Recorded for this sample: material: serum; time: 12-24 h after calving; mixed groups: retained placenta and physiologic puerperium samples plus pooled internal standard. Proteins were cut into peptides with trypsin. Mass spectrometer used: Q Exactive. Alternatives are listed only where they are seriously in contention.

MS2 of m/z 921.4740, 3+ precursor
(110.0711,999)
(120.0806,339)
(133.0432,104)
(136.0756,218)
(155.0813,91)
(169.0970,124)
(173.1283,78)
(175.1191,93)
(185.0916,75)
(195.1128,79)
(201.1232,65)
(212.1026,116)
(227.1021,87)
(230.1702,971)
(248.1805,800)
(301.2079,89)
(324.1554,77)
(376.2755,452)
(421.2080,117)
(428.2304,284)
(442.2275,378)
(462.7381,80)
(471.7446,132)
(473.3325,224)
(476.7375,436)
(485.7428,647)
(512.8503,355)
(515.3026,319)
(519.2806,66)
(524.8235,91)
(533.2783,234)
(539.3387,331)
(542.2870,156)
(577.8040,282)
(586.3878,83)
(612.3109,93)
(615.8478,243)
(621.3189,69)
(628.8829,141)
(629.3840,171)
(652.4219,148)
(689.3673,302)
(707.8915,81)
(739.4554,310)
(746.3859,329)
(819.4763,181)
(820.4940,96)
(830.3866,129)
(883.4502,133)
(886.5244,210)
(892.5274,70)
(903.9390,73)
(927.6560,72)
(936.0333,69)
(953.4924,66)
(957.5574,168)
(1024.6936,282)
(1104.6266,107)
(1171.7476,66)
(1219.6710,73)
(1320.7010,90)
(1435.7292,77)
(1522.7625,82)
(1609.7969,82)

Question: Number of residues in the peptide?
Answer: 22 residues in total.

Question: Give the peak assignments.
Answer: 376.28 y1, 539.34 y2, 652.42 y3, 739.46 y4, 886.52 y5, 957.56 y6, 1104.63 y7, 1320.70 y9, 689.37 b5, 746.39 b6, 883.45 b7, 442.23 b7(2+), 485.74 b8(2+), 542.29 b9(2+), 577.80 b10(2+), 621.32 b11(2+), 476.74 b8-H2O(2+), 533.28 b9-H2O(2+), 612.31 b11-H2O(2+), 173.13 internal SL-CO, 201.12 internal SL, 110.07 imm. H, 120.08 imm. F, 136.08 imm. Y, 230.17 whole tag

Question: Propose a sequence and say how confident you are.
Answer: (tmt)-GTSVDGHSLASSNTDFAFSLYK(tmt) - 0.99

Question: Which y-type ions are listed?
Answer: y1, y2, y3, y4, y5, y6, y7 and y9.